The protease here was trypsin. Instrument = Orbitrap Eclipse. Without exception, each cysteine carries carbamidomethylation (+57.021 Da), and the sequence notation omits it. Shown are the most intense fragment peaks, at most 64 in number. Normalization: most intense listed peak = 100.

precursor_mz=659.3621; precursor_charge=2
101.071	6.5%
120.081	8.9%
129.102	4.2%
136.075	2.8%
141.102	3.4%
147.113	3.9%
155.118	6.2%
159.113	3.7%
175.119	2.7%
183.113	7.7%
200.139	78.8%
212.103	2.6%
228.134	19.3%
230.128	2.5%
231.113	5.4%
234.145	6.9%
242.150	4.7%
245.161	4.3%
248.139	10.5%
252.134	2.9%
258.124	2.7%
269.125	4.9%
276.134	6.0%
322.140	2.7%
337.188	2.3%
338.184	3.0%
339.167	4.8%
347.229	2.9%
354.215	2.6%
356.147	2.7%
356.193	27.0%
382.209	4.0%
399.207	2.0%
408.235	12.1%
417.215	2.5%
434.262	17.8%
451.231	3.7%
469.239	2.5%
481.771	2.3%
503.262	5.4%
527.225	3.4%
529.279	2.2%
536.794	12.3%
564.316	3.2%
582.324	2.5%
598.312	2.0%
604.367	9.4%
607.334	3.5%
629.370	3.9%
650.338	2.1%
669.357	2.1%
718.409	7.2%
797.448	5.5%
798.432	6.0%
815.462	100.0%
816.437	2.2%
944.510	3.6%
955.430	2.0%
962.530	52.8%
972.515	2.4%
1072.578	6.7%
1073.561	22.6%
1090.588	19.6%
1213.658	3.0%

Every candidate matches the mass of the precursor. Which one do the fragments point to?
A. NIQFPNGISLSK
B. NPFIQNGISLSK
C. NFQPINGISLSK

NIQFPNGISLSK, choice A.

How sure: confident, 99%
Peaks accounted for: 101.071 -> imm. Q | 120.081 -> imm. F | 129.102 -> y1-H2O | 147.113 -> y1 | 200.139 -> a2 | 212.103 -> PN internal | 228.134 -> b2 | 234.145 -> y2 | 242.150 -> IQ internal | 248.139 -> QF-CO internal | 269.125 -> PNG internal | 276.134 -> QF internal | 338.184 -> b3-H2O | 339.167 -> b3-NH3 | 347.229 -> y3 | 356.193 -> b3 | 382.209 -> PNGI internal | 408.235 -> y8^2 | 434.262 -> y4 | 469.239 -> PNGIS internal | 481.771 -> y9^2 | 503.262 -> b4 | 536.794 -> y10-H2O^2 | 582.324 -> PNGISL internal | 604.367 -> y6 | 718.409 -> y7 | 797.448 -> y8-H2O | 798.432 -> y8-NH3 | 815.462 -> y8 | 962.530 -> y9 | 1072.578 -> y10-H2O | 1073.561 -> y10-NH3 | 1090.588 -> y10